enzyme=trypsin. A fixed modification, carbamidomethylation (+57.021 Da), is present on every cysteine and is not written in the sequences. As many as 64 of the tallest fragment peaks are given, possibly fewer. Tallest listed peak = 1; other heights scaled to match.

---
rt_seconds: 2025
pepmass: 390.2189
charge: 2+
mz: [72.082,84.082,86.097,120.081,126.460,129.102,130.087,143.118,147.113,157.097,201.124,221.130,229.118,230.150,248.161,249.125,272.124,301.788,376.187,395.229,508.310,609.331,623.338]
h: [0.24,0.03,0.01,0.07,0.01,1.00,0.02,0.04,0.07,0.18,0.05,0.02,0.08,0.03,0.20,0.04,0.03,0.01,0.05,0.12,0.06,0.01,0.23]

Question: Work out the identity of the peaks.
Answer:
147.11	y1 +K
248.16	y2 +T
395.23	y3 +F
508.31	y4 +L
623.34	y5 +D
157.10	b2 +GV
272.12	b3 +D
130.09	y1-NH3
230.15	y2-H2O
129.10	a2
201.12	DL-CO internal
221.13	FT-CO internal
229.12	DL internal
249.13	FT internal
376.19	DLF internal
72.08	Imm-V
84.08	Imm-K-NH3
86.10	Imm-L/I
120.08	Imm-F

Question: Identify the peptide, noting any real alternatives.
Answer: GVDLFTK 99%

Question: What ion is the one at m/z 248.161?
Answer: The peak at m/z 248.161 belongs to y2, i.e. the last 2 residues (TK), charge 1+.